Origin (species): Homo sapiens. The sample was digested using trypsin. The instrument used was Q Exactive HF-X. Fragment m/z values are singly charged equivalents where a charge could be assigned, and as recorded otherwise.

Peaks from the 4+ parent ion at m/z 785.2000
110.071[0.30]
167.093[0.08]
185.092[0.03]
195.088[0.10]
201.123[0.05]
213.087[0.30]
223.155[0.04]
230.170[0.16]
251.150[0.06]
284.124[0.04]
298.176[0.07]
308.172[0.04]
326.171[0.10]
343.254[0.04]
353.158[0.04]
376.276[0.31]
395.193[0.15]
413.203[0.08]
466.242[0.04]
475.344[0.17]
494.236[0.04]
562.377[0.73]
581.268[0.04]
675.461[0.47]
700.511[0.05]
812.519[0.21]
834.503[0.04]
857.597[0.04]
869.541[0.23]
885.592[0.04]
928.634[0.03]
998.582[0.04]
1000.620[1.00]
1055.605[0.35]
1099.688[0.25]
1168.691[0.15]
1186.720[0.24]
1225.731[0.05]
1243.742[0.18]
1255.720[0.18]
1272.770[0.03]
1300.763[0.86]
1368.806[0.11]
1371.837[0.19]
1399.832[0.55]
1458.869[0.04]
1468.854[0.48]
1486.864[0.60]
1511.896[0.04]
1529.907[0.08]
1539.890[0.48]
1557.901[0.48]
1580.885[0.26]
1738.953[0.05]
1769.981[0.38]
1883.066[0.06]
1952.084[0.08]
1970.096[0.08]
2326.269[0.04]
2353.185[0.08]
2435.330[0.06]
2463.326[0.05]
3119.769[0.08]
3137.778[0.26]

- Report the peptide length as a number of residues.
  It contains 26 residues.

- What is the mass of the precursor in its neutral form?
  3136.771 Da = 4 × (m/z − 1.00728).

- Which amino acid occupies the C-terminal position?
  K, lysine.

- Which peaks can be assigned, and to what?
  376.276 = y1 +K(+229.16); 475.344 = y2 +V; 562.377 = y3 +S; 675.461 = y4 +L; 812.519 = y5 +H; 869.541 = y6 +G; 998.582 = y7 +E; 1055.605 = y8 +G; 1168.691 = y9 +L; 1255.720 = y10 +S; 1368.806 = y11 +I; 1580.885 = y13 +PD; 1738.953 = y15 +SA; 343.254 = b1 +(+229.16)-I; 700.511 = b2 +K(+229.16); 885.592 = b5 +GGA; 1000.620 = b6 +D; 1099.688 = b7 +V; 1186.720 = b8 +S; 1243.742 = b9 +G; 1300.763 = b10 +G; 1399.832 = b11 +V; 1486.864 = b12 +S; 1557.901 = b13 +A; 1769.981 = b15 +PD; 1883.066 = b16 +I; 1970.096 = b17 +S; 2326.269 = b21; 2463.326 = b22 +H; 1225.731 = b9-18; 1468.854 = b12-18; 1539.890 = b13-18; 857.597 = a5; 1272.770 = a10; 1371.837 = a11; 1458.869 = a12; 1529.907 = a13; 2435.330 = a22; 3137.778 = p; 167.093 = internal GH-28; 185.092 = internal PD-28; 195.088 = internal GH; 201.123 = internal IS; 213.087 = internal PD; 223.155 = internal HL-28; 251.150 = internal HL; 284.124 = internal APD; 308.172 = internal GHL; 326.171 = internal PDI; 413.203 = internal PDIS; 110.071 = imm(H); 230.170 = tag ion

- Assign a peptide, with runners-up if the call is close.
  (+229.16)-IK(+229.16)GGADVSGGVSAPDISLGEGHLSVK(+229.16)
Conf.: confident
Next best: none

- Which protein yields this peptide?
  Neuroblast differentiation-associated protein AHNAK (AHNAK, Q09666), residues 5566 to 5591.

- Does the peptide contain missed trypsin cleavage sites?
  The chain stayed uncut after K2, which makes 1.

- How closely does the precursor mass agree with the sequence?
  The deviation from the calculated m/z of 785.1998 is +0.3 ppm.

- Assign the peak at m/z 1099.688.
  The peak at m/z 1099.688 is assigned to b7, which represents the first 7 residues (IKGGADV), charge 1+.